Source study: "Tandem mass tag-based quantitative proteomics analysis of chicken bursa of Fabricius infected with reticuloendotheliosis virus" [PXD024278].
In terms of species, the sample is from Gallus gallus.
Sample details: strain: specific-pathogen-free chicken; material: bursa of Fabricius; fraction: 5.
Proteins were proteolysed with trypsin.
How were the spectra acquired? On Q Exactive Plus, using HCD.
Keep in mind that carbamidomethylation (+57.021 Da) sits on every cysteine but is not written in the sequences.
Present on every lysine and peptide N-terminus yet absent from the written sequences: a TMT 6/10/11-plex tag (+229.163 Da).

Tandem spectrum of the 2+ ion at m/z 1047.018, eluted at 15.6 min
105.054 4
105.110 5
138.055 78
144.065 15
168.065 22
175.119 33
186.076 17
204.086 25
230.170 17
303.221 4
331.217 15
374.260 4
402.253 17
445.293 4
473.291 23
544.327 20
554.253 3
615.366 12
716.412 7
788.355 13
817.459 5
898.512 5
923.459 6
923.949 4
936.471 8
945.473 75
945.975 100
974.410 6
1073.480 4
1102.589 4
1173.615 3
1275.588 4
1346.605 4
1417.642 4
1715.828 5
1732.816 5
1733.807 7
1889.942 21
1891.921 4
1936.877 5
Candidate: TAAAATTVGEAYTYDR plus O-linked sugar of composition HexNAc1 (+203.079 Da), site not determined
ID confidence: high, 90%
Not ruled out: none
Neutral mass: 2092.021 Da
Peak annotations:
105.054 4 ?
105.110 5 ?
138.055 78 ox HexNAc fragment
144.065 15 ox HexNAc fragment
168.065 22 ox HexNAc-2H2O
175.119 33 y1
186.076 17 ox HexNAc-H2O
204.086 25 ox HexNAc
230.170 17 whole tag
303.221 4 a1
331.217 15 b1
374.260 4 a2
402.253 17 b2
445.293 4 a3
473.291 23 b3
544.327 20 b4
554.253 3 y4
615.366 12 b5
716.412 7 b6
788.355 13 y6
817.459 5 b7
898.512 5 b8-H2O
923.459 6 ?
923.949 4 ?
936.471 8 ?
945.473 75 Y0++
945.975 100 Y0++ iso1
974.410 6 y8
1073.480 4 y9
1102.589 4 b10
1173.615 3 ?
1275.588 4 y11
1346.605 4 ?
1417.642 4 ?
1715.828 5 b15
1732.816 5 ?
1733.807 7 ?
1889.942 21 Y0
1891.921 4 ?
1936.877 5 ?